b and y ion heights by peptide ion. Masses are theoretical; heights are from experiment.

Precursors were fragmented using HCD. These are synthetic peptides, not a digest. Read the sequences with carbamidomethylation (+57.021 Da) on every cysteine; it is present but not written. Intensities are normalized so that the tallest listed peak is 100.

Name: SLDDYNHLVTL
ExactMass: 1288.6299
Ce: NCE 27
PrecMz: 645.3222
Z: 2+
x: [132.1019, 201.1234, 233.1496, 316.1503, 332.2180, 423.1748, 431.1772, 479.7169, 529.2511, 579.7749, 582.3610, 696.4039, 708.2835, 845.3424, 859.4672, 958.4265, 974.4942, 1057.4949, 1089.5211, 1158.5426]
i: [16, 42, 100, 11, 2, 2, 6, 11, 5, 9, 4, 4, 2, 13, 5, 51, 10, 93, 54, 11]
ion: ["y1", "b2", "y2", "b3", "y3", "b7^2", "b4", "b8^2", "b9^2", "b10^2", "y5", "y6", "b6", "b7", "y7", "b8", "y8", "b9", "y9", "b10"]

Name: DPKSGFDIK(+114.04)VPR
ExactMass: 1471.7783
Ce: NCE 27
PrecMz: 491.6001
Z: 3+
x: [175.1190, 186.1237, 213.0870, 272.1717, 307.1927, 316.6556, 341.1819, 363.7347, 371.2401, 374.1690, 421.2481, 428.2140, 551.7800, 566.8091, 601.3142, 613.3780, 630.8566, 632.3038, 679.3830, 726.4621, 747.3308, 841.4890, 860.4149]
i: [15, 2, 3, 72, 34, 6, 5, 40, 83, 11, 7, 2, 12, 8, 5, 100, 13, 57, 9, 10, 47, 4, 18]
ion: ["y1", "y3^2", "b2", "y2", "y4^2", "b6^2", "b3", "y5^2", "y3", "b7^2", "y6^2", "b4", "b9^2", "y9^2", "b10^2", "y4", "y10^2", "b6", "y11^2", "y5", "b7", "y6", "b8"]

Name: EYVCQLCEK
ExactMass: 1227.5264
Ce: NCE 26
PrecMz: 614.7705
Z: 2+
x: [147.1128, 276.1554, 293.1132, 392.1816, 419.1833, 436.1860, 468.7175, 549.2701, 552.2123, 677.3287, 680.2708, 793.3549, 837.3593, 936.4277, 1099.4911]
i: [6, 7, 31, 5, 30, 30, 27, 28, 1, 34, 1, 1, 100, 51, 1]
ion: ["y1", "y2", "b2", "b3", "y6^2", "y3", "y7^2", "y4", "b4", "y5", "b5", "b6", "y6", "y7", "y8"]

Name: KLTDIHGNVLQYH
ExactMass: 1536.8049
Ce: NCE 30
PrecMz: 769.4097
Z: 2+
x: [156.0768, 242.1863, 319.1401, 343.2340, 440.2378, 447.1987, 458.2609, 484.2408, 489.7720, 540.7829, 546.3140, 560.2827, 571.3450, 598.2964, 610.3433, 648.8202, 659.3511, 691.8750, 705.3622, 708.4039, 765.4254, 773.3940, 830.4155, 879.4683, 967.4744, 978.5367, 1080.5585, 1091.6207, 1195.5854, 1219.6793, 1296.6332, 1382.7427, 1409.7172]
i: [100, 5, 57, 4, 8, 11, 17, 6, 9, 6, 8, 13, 13, 2, 19, 22, 4, 7, 11, 19, 3, 4, 25, 6, 29, 13, 9, 17, 4, 21, 5, 15, 1]
ion: ["y1", "b2", "y2", "b3", "b8^2", "y3", "b4", "y8^2", "b9^2", "y9^2", "b10^2", "y4", "b5", "y10^2", "b11^2", "y11^2", "y5", "b12^2", "y12^2", "b6", "b7", "y6", "y7", "b8", "y8", "b9", "y9", "b10", "y10", "b11", "y11", "b12", "y12"]

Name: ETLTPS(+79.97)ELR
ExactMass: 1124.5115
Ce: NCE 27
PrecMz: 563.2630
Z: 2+
x: [175.1190, 231.0975, 288.2030, 341.1520, 344.1816, 391.6758, 417.2456, 445.2293, 448.2179, 498.7417, 584.2440, 681.2968, 782.3444, 895.4285]
i: [15, 28, 18, 76, 14, 44, 7, 20, 4, 5, 7, 100, 48, 26]
ion: ["y1", "b2", "y2", "y5^2", "b3", "y6^2", "y3", "b4", "y7^2", "y8^2", "y4", "y5", "y6", "y7"]

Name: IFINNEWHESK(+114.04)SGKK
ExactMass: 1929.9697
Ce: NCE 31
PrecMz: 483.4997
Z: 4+
x: [147.1128, 261.1598, 275.2078, 332.2292, 419.2613, 507.7700, 519.9183, 557.6130, 600.8096, 606.6358, 661.3992, 665.3309, 722.3524, 748.4312, 779.3738, 835.9159, 877.4738, 1014.5327, 1200.6119]
i: [7, 22, 1, 3, 5, 11, 1, 5, 15, 3, 1, 11, 30, 6, 100, 12, 9, 6, 3]
ion: ["y1", "b2", "y2", "y3", "y4", "y8^2", "y12^3", "y13^3", "y9^2", "y14^3", "y5", "y10^2", "y11^2", "y6", "y12^2", "y13^2", "y7", "y8", "y9"]

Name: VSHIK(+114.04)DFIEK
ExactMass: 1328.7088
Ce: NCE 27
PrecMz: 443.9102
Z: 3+
x: [147.1128, 187.1077, 268.6576, 276.1554, 324.1666, 340.1979, 389.2395, 397.7114, 437.2507, 447.2400, 471.2456, 503.7820, 536.3079, 572.3115, 592.3090, 615.8275, 651.3348, 679.3886, 794.4155, 893.4727, 941.4839, 1006.5568]
i: [15, 4, 1, 16, 13, 4, 10, 2, 7, 4, 3, 3, 16, 13, 1, 100, 19, 1, 2, 11, 4, 13]
ion: ["y1", "b2", "y4^2", "y2", "b3", "b5^2", "y3", "b6^2", "b4", "y6^2", "b7^2", "y7^2", "y4", "y8^2", "b9^2", "y9^2", "y5", "b5", "b6", "y6", "b7", "y7"]

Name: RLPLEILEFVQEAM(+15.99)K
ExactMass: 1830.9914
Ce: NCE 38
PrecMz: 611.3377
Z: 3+
x: [147.1128, 270.1924, 294.1482, 305.1896, 361.7316, 365.1853, 418.2737, 480.3293, 482.7949, 494.2279, 609.3719, 622.2865, 721.3549, 722.4559, 835.5400, 868.4233, 964.5826, 997.4659, 1110.5499, 1111.6510, 1210.7194]
i: [7, 7, 12, 2, 3, 11, 2, 12, 2, 9, 100, 13, 10, 55, 15, 8, 31, 4, 1, 6, 2]
ion: ["y1", "b2", "y2", "b5^2", "b6^2", "y3", "b7^2", "b4", "b8^2", "y4", "b5", "y5", "y6", "b6", "b7", "y7", "b8", "y8", "y9", "b9", "b10"]

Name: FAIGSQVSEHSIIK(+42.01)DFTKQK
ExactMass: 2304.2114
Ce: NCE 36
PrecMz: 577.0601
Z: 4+
x: [147.1128, 219.1128, 275.1714, 326.1949, 389.2183, 403.2664, 504.3140, 525.3031, 625.3611, 651.3824, 693.8906, 766.4094, 801.9279, 851.4622, 915.4915, 936.5149, 959.0074, 987.5182, 1049.5990, 1162.6830, 1249.7151, 1386.7739]
i: [24, 100, 27, 4, 6, 20, 20, 15, 12, 34, 36, 51, 56, 45, 6, 48, 5, 45, 30, 6, 24, 5]
ion: ["y1", "b2", "y2", "y5^2", "b4", "y3", "y4", "y8^2", "y10^2", "y5", "y11^2", "y6", "y13^2", "y14^2", "y15^2", "y7", "y16^2", "y17^2", "y8", "y9", "y10", "y11"]

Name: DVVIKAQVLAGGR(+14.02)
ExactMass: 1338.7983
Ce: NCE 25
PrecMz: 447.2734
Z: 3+
x: [187.6110, 189.1346, 215.1026, 244.1530, 246.1561, 303.1775, 314.1711, 374.2146, 377.7265, 427.2551, 457.2825, 487.2987, 513.8246, 563.3588, 586.3671, 714.4257, 754.4457, 785.4628, 853.5142, 913.5578]
i: [2, 2, 36, 4, 2, 23, 7, 51, 2, 9, 52, 27, 45, 100, 14, 14, 11, 31, 12, 10]
ion: ["y4^2", "y1", "b2", "y5^2", "y2", "y3", "b3", "y4", "b7^2", "b4", "y9^2", "y5", "y10^2", "y11^2", "y6", "y7", "b7", "y8", "b8", "y9"]